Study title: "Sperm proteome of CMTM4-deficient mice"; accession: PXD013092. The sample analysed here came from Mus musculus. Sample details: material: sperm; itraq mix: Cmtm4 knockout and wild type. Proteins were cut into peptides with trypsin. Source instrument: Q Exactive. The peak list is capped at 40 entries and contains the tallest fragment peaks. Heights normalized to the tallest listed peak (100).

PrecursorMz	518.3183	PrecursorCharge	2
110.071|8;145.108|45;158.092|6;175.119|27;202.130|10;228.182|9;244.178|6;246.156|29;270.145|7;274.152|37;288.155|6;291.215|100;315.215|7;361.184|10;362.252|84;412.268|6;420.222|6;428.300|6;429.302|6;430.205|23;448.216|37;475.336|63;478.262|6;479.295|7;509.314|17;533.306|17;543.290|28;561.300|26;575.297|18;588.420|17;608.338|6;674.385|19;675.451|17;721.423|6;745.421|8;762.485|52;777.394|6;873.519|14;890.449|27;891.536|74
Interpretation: [iTRAQ4plex]-ESSILAK[iTRAQ4plex] (99%)
Molecular formula: C40[13C]6H82N10[15N]2O14 | Calculated mass: 1034.6215 Da | Bonds covered: 6 of 6 | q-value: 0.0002
Marked peaks: whole tag = 145.108, a1+ = 246.156, internal-SSI-H2O = 270.145, b1+ = 274.152, internal-SSI = 288.155, y1+ = 291.215, b2+ = 361.184, y2+ = 362.252, a3+ = 420.222, b3-H2O+ = 430.205, b3+ = 448.216, y3+ = 475.336, parent-H2O++ = 509.314, a4+ = 533.306, b4-H2O+ = 543.290, b4+ = 561.300, y4+ = 588.420, b5+ = 674.385, y5+ = 675.451, b6+ = 745.421, y6+ = 762.485